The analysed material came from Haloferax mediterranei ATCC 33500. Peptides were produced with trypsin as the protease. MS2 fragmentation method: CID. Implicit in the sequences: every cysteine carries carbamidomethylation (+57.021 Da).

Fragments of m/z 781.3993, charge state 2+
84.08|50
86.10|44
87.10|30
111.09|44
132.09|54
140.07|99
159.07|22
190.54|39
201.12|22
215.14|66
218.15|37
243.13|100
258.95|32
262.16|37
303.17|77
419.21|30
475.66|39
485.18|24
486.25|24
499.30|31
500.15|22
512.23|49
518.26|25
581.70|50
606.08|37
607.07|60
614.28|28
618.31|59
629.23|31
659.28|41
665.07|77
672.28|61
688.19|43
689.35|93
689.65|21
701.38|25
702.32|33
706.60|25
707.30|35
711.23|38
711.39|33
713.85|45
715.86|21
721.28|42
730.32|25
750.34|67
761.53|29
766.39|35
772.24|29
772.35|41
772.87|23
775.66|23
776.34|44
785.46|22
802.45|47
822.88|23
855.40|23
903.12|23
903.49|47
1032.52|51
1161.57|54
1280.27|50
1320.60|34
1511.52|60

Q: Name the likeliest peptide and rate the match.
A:
#1 LESAEETIATVDQR (90%)

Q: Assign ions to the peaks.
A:
| m/z | ion |
|---|---|
| 86.10 | L/I immonium |
| 215.14 | a_2 |
| 243.13 | b_2 |
| 303.17 | y_2 |
| 512.23 | b_5-H2O |
| 618.31 | y_5 |
| 659.28 | b_6 |
| 689.35 | y_6 |
| 772.87 | parent-NH3++ |
| 802.45 | y_7 |
| 855.40 | b_8-H2O |
| 903.49 | y_8 |
| 1032.52 | y_9 |
| 1161.57 | y_10 |

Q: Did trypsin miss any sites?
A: None.

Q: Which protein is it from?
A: Uncharacterized protein (HFX_1713, I3R5A9), residues 454 to 467.

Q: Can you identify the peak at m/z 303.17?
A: The peak at m/z 303.17 is assigned to y_2, which represents the last 2 residues (QR), charge 1+.